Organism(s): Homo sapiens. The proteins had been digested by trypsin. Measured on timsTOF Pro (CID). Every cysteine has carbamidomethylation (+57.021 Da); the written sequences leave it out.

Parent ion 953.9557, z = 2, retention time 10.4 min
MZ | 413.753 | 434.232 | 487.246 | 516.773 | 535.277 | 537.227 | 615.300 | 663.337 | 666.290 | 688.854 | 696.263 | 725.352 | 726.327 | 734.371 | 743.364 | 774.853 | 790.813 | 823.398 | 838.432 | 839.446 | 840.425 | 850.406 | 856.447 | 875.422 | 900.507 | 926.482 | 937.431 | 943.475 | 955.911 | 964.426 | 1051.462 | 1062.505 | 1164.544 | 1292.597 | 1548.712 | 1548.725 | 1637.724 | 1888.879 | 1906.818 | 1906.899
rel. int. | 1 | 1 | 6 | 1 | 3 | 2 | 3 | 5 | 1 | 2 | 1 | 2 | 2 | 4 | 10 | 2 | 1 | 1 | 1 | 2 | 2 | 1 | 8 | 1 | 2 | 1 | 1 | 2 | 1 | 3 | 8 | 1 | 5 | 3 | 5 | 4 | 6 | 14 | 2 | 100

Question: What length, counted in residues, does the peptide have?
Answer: 19 residues in total.

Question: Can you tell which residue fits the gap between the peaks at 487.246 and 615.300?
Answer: The interval measures 128.054 and matches glutamine (Q), residue mass 128.059.

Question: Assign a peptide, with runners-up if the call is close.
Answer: SASLQQQISDDAGATTSAR
How sure: confident, 99%

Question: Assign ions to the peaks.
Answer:
434.232 → y4
487.246 → b5
535.277 → y5
615.300 → b6
663.337 → y7
725.352 → b7-H2O
726.327 → b7-NH3
734.371 → y8
743.364 → b7
774.853 → y15++
838.432 → b8-H2O
856.447 → b8
943.475 → b9
964.426 → y10
1051.462 → y11
1164.544 → y12
1292.597 → y13
1548.725 → y15
1906.899 → parent

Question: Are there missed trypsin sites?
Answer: Zero missed sites.